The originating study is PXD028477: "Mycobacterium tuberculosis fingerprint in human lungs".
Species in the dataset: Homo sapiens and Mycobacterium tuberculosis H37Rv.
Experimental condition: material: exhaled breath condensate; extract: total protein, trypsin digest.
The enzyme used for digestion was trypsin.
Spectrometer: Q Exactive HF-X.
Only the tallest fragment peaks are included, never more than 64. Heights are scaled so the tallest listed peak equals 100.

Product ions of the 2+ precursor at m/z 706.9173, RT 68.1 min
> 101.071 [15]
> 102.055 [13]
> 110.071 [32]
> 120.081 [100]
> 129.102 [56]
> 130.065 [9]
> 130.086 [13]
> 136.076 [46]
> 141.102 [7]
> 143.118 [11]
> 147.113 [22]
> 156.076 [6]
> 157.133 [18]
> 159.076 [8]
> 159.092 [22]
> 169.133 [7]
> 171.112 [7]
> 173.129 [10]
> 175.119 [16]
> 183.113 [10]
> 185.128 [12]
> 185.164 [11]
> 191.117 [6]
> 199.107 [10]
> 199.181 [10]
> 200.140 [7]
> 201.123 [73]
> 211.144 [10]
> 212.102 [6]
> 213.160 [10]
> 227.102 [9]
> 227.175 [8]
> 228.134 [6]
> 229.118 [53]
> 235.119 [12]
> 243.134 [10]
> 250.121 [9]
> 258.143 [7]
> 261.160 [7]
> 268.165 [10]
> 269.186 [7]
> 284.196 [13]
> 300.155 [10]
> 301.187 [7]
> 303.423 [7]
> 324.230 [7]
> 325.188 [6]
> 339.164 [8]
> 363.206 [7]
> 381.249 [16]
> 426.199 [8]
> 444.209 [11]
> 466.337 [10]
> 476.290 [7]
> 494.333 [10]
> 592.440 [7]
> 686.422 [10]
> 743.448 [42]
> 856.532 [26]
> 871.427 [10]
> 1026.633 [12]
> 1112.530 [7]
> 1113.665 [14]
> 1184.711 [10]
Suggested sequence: DIASGLIGPLIICK
How sure: very likely, 90%
PTMs: none; Calculated monoisotopic mass: 1411.8109 Da; Precursor error: +6.5 ppm; Cleavages seen: 11 of 13; Species: Homo sapiens
Peak labels:
129.102,y1-H2O
130.086,y1-NH3
147.113,y1
201.123,a2
229.118,b2
250.121,y2
258.143,int(SGL)
268.165,int(IGP)
284.196,int(GLI)
300.155,b3
324.230,int(PLI)
363.206,y3
381.249,int(LIGP)
426.199,b5-H2O
444.209,b5
476.290,y4
686.422,y6
743.448,y7
856.532,y8
1026.633,y10
1113.665,y11
1184.711,y12